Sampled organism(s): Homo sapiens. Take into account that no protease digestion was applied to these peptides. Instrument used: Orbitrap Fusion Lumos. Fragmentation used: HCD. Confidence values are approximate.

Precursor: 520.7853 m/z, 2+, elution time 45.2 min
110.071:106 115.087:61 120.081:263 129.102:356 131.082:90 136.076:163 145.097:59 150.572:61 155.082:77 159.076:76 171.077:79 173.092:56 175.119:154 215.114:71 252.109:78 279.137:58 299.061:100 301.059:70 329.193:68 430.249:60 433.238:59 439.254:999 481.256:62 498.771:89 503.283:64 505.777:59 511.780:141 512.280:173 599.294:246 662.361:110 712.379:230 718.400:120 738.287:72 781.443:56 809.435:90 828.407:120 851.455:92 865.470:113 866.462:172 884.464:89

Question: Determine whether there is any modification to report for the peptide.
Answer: No modifications to list.

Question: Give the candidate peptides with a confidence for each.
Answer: ATRLGYFGR
P(correct): 0.99
Other candidates: none in contention

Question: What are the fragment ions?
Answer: 175.119 y1 | 599.294 y5 | 712.379 y6 | 173.092 b2 | 329.193 b3 | 662.361 b6 | 809.435 b7 | 215.114 y2-17 | 851.455 y7-17 | 155.082 b2-18 | 145.097 a2 | 511.780 precursor-18^2 | 120.081 immonium F | 136.076 immonium Y | 512.280 precursor-18^2+i